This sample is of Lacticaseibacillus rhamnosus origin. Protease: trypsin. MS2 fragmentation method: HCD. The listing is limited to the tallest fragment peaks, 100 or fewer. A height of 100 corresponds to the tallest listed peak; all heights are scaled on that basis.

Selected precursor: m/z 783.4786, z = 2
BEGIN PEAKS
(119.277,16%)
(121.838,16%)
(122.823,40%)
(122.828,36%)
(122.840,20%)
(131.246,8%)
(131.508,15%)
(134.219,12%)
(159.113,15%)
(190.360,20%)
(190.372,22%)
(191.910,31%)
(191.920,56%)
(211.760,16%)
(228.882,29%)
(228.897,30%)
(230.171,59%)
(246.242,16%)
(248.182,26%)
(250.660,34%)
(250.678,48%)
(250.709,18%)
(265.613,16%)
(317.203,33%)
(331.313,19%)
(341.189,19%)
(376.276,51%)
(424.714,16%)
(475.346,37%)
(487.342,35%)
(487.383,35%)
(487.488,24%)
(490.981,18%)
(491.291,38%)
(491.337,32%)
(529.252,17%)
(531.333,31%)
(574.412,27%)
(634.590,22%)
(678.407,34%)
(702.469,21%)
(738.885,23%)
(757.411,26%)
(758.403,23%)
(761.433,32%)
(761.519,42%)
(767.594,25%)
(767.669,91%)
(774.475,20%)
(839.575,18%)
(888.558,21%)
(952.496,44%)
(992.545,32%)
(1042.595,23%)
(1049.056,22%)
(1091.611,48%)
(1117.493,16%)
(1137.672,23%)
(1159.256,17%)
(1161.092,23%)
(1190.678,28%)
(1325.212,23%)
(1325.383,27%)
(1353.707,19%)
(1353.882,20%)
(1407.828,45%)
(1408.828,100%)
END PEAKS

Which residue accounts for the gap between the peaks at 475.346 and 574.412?
The residue mass of valine (V) is 99.068, which matches the gap of 99.066.

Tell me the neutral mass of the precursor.
The value is 1564.943 Da, the product of (m/z − 1.00728) and 2.

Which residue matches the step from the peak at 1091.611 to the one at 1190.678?
The difference is 99.067, which corresponds to valine (V), residue mass 99.068.

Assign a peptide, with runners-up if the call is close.
[TMT6plex]-SLTFWQVVK[TMT6plex]
Assignment confidence: 0.99

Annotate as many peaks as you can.
y1 +K[TMT6plex] at 376.28; y2 +V at 475.35; y3 +V at 574.41; y4 +Q at 702.47; y5 +W at 888.56; b1 +[TMT6plex]-S at 317.20; b3 +LT at 531.33; b4 +F at 678.41; b6 +WQ at 992.55; b7 +V at 1091.61; b8 +V at 1190.68; precursor-H2O++ at 774.48; intact tag at 230.17

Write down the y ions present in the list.
y1, y2, y3, y4 and y5.

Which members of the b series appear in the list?
b1, b3, b4, b6, b7 and b8.